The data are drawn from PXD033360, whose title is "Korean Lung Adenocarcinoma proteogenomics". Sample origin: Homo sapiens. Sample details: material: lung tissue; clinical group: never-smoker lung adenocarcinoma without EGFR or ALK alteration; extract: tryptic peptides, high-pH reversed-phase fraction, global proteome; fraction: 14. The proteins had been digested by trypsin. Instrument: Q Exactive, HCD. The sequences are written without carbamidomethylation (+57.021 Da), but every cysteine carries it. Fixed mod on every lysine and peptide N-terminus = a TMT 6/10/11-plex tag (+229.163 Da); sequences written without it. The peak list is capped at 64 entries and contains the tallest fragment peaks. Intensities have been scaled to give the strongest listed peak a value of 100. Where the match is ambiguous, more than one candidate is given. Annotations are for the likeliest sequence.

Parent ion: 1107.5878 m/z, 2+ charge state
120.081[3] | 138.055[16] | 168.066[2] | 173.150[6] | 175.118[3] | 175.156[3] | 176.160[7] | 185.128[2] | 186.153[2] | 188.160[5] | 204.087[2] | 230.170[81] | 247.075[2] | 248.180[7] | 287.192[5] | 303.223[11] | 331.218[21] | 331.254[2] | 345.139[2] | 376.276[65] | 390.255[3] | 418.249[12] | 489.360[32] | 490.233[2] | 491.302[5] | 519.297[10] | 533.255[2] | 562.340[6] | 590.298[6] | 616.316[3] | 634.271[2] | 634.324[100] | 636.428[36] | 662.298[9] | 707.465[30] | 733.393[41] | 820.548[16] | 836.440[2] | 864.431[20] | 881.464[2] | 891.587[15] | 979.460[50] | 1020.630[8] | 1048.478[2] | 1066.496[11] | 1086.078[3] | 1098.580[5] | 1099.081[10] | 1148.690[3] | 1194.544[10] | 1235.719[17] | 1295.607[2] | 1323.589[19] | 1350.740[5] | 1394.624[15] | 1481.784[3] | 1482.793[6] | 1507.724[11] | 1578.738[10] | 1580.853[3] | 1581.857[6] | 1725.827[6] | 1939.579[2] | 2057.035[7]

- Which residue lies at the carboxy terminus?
  K, lysine.

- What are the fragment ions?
  120.081	imm F
185.128	internal-AL
230.170	tag ion
247.075	internal-MD
303.223	a1
331.218	b1
345.139	internal-SQE
376.276	y1
390.255	a2
418.249	b2
489.360	y2
491.302	a3
519.297	b3
616.316	b4-H2O
634.324	b4
636.428	y3
707.465	y4
733.393	b5
820.548	y5
836.440	a6
864.431	b6
891.587	y6
979.460	b7
1020.630	y7
1048.478	b8-H2O
1066.496	b8
1098.580	p-H2O^2+
1099.081	p-NH3^2+
1148.690	y8
1194.544	b9
1235.719	y9
1323.589	b10
1350.740	y10
1394.624	b11
1481.784	y11
1507.724	b12
1578.738	b13
1580.853	y12
1725.827	b14

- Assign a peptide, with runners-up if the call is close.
  TSTDVMDSQEALAFLK
Probability: 0.99

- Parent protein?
  Schlafen family member 5 (SLFN5, Q08AF3), residues 123 to 138.

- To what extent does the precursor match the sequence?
  Theoretical m/z = 1107.5900, thus error = -2.0 ppm.

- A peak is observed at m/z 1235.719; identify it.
  mz=1235.719; ion=y9; description=the last 9 residues (SQEALAFLK), charge 1+

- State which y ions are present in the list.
  y1, y2, y3, y4, y5, y6, y7, y8, y9, y10, y11 and y12.